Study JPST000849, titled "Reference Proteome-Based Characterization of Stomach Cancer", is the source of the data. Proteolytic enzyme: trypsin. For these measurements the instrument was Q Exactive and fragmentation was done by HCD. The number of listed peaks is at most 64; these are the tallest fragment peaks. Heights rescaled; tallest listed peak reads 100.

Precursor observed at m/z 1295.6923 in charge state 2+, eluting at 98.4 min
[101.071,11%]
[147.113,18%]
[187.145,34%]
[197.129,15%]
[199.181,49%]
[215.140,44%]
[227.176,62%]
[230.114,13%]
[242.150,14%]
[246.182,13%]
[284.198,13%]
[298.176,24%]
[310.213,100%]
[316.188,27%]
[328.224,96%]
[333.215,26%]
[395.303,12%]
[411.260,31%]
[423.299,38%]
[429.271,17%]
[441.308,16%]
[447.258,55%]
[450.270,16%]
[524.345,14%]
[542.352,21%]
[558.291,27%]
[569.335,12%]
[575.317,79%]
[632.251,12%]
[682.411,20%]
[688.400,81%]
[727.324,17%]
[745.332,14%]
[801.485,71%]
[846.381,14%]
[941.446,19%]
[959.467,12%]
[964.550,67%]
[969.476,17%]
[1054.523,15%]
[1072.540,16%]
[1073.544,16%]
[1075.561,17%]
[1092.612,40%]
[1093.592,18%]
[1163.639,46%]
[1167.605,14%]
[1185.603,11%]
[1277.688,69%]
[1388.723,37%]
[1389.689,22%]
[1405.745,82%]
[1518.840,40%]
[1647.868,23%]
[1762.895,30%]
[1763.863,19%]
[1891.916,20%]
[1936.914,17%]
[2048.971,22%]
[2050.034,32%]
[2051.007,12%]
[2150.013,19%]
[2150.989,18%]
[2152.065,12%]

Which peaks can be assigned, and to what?
y1 +K at 147.113, y2 +V at 246.182, y3 +S at 333.215, y4 +N at 447.258, y5 +Q at 575.317, y6 +L at 688.400, y7 +L at 801.485, y8 +Y at 964.550, y9 +Q at 1092.612, y10 +A at 1163.639, y11 +N at 1277.688, y12 +Q at 1405.745, y13 +I at 1518.840, y14 +Q[+0.9840] at 1647.868, y15 +D at 1762.895, b2 +II at 227.176, b3 +T at 328.224, b4 +I at 441.308, b5 +T at 542.352, y3-NH3 at 316.188, y5-NH3 at 558.291, y12-NH3 at 1388.723, b3-H2O at 310.213, b4-H2O at 423.299, b5-H2O at 524.345, b7-H2O at 682.411, a2 at 199.181, internal-IT-CO at 187.145, internal-IT-H2O at 197.129, internal-IT at 215.140, internal-TQ at 230.114, internal-IQ at 242.150, internal-ITIT at 429.271, Imm-Q at 101.071

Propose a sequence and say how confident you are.
IITITGTQDQ[+0.9840]IQNAQYLLQNSVK, 98%

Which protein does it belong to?
Heterogeneous nuclear ribonucleoprotein K (HNRNPK, P61978), residues 434 to 456.